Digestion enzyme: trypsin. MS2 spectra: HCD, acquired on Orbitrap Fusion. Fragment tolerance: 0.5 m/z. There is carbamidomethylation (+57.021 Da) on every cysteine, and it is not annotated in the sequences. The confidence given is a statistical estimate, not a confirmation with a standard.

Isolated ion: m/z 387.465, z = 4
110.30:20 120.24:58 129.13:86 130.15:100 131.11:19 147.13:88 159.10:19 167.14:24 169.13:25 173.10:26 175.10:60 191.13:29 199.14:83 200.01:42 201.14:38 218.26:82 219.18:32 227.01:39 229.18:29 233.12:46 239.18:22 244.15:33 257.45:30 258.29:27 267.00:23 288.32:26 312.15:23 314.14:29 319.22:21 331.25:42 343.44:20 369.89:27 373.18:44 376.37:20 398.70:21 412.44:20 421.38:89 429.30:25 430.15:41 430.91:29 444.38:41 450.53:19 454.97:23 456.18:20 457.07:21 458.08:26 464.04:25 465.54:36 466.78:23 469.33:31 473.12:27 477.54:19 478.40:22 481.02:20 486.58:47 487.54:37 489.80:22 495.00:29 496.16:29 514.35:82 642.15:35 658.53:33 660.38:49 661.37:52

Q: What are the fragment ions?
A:
147.13: y1 +K
218.26: y2 +A
331.25: y3 +L
444.38: y4 +L
658.53: y6 +TI
229.18: b2 +MP
129.13: y1-H2O

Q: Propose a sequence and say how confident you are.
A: MPESLGHHTILLAK (near certain, 99%)

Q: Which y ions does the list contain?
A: y1, y2, y3, y4 and y6.

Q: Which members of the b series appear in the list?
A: b2.

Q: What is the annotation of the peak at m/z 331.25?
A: Ion y3 is the peak at m/z 331.25: the last 3 residues (LAK), charge 1+.

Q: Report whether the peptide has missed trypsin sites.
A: No.